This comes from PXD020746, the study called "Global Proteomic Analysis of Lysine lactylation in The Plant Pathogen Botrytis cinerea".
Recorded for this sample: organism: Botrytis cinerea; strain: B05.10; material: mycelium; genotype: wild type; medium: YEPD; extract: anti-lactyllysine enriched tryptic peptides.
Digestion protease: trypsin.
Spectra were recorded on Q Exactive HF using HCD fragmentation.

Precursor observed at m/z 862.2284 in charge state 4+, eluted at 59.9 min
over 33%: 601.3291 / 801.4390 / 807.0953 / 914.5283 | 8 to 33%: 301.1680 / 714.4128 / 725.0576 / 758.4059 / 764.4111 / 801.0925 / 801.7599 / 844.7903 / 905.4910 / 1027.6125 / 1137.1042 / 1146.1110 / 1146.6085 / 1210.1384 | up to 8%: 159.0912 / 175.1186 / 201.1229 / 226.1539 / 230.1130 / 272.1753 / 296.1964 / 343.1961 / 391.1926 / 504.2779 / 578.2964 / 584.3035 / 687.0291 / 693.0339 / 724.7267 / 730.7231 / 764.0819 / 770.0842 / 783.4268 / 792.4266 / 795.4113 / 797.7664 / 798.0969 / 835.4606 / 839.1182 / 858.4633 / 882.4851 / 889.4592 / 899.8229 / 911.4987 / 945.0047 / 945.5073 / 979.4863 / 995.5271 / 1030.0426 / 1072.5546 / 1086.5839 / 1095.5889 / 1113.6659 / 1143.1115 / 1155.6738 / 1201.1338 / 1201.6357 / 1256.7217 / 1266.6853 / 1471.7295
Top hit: KPSYFATPSPQLIHALHTSLTQILSIPLSER [secure, 99%]
Monoisotopic mass: 3444.8769 Da
Matched intensity: 73%
Cleavages seen: 15 of 30
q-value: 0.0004
Neutral mass: 3444.884 Da
Order not fixed by the main ion series: K1-P2, S3-S9, P10-H17, S29-E30
What each peak is: 801.4390 [y(7)] | 601.3291 [y(5)] | 914.5283 [y(8)] | 807.0953 [b(22)^3] | 1027.6125 [y(9)] | 844.7903 [b(23)^3] | 714.4128 [y(6)] | 1146.6085 [b(21)^2+i] | 1210.1384 [b(22)^2] | 764.4111 [b(21)^3] | 301.1680 [y(5)^2] | 1137.1042 [b(21)-H2O^2] | 1146.1110 [b(21)^2] | 1095.5889 [b(20)^2] | 1266.6853 [b(23)^2] | 1155.6738 [y(10)] | 175.1186 [y(1)] | 1201.6357 [b(22)-NH3^2] | 945.5073 [b(17)^2+i] | 1256.7217 [y(11)] | 693.0339 [b(19)^3] | 979.4863 [b(9)] | 226.1539 [b(2)] | 1030.0426 [b(19)-H2O^2] | 730.7231 [b(20)^3] | 911.4987 [b(25)^3] | 1086.5839 [b(20)-H2O^2] | 230.1130 [b(4)-NH3^2] | 945.0047 [b(17)^2] | 584.3035 [y(5)-NH3] | 343.1961 [internal-LTQ] | 201.1229 [internal-SL] | 995.5271 [b(18)^2] | 882.4851 [b(24)^3] | 1201.1338 [b(22)-H2O^2] | 391.1926 [y(3)] | 504.2779 [y(4)] | 783.4268 [y(7)-H2O]